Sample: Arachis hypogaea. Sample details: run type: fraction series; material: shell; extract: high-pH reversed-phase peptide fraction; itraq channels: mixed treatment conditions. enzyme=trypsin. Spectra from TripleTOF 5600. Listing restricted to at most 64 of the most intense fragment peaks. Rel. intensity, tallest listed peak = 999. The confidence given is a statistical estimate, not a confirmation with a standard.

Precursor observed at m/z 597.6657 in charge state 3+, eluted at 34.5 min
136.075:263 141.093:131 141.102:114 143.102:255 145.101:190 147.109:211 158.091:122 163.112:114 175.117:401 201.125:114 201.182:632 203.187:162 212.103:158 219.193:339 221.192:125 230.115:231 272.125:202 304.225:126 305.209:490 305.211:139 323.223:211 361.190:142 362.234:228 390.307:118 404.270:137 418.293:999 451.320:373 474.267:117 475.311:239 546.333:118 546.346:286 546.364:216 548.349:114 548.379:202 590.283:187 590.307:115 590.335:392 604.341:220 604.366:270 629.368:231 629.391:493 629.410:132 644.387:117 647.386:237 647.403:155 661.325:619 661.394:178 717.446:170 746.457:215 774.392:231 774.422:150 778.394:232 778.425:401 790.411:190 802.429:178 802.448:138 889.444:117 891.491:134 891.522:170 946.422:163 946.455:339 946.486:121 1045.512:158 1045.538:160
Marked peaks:
| m/z | ion |
|---|---|
| 175.117 | y1 +R |
| 361.190 | y3 +GE |
| 590.283 | y5 +TQ |
| 661.325 | y6 +A |
| 774.422 | y7 +I |
| 889.444 | y8 +D |
| 946.455 | y9 +G |
| 1045.538 | y10 +V |
| 418.293 | b1 +(itraq8)-I |
| 546.364 | b2 +Q |
| 647.403 | b3 +T |
| 746.457 | b4 +V |
| 158.091 | y1-NH3 |
| 629.391 | b3-H2O |
| 390.307 | a1 |
| 272.125 | internal VGD |
| 305.211 | tag ion |
Sequence: (itraq8)-IQTVVGDIATQGER [65%]; else (itraq8)-IQTVVGDLATQGER [35%]
Precursor neutral mass: 1789.975 Da